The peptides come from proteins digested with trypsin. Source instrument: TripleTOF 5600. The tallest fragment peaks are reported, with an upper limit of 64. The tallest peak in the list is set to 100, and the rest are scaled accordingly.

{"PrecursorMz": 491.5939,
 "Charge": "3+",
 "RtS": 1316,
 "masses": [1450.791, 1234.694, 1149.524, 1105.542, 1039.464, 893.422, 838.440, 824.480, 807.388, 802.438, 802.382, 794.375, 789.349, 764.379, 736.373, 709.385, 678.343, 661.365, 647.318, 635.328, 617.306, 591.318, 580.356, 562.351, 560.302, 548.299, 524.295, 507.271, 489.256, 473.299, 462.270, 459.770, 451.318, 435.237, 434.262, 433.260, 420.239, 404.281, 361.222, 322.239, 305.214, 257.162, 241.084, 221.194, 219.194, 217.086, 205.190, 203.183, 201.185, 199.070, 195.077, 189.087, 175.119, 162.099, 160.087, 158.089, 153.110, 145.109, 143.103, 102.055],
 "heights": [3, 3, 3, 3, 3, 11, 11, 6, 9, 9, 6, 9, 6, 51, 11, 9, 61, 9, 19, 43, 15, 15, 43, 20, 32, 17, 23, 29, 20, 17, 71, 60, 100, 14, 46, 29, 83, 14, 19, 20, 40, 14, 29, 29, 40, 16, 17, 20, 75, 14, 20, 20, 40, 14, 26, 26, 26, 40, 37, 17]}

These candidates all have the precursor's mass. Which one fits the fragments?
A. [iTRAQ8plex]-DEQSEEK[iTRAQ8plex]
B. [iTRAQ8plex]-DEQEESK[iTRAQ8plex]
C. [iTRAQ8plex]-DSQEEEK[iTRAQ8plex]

C fits best. Number of matched b and y ions: 5 for A, 2 for B and 8 for C.

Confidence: very high, 99%
Assigned peaks: y1 = 451.318, y2 = 580.356, y4 = 838.440, b1 = 420.239, b2 = 507.271, b3 = 635.328, b4 = 764.379, b5 = 893.422, y2-H2O = 562.351, b2-H2O = 489.256, a4 = 736.373, immonium E = 102.055, tag ion = 305.214